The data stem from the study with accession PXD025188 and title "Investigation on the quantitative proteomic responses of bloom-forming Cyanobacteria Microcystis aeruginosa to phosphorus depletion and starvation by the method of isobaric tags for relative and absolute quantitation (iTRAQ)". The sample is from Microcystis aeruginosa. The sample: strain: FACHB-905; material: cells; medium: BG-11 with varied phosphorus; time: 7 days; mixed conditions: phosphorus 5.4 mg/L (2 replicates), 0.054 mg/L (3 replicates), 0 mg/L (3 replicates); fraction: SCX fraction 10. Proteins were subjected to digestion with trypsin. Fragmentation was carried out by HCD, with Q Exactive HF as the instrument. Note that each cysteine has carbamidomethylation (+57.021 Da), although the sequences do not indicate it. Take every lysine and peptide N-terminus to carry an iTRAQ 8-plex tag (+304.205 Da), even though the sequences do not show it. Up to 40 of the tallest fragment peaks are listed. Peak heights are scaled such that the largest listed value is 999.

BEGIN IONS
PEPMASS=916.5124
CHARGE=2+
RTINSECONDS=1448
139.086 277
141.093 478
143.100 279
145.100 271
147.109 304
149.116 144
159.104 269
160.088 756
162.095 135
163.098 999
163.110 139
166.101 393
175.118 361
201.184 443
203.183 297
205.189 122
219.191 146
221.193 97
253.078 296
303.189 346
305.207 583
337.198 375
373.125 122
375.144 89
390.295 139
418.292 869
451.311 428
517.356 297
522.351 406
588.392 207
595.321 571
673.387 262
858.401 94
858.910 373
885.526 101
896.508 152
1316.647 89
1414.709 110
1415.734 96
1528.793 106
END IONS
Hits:
1) IVACSTPYNAK	0.99
Modified residues: only the fixed ones | Monoisotopic mass: 1831.0123 Da | Intensity explained: 27% | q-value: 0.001 | Species: Microcystis aeruginosa | Neutral mass: 1831.010 Da
Peaks accounted for:
305.207 → tag ion
390.295 → a1
418.292 → b1
451.311 → y1
517.356 → b2
522.351 → y2
588.392 → b3
896.508 → y5
1414.709 → y10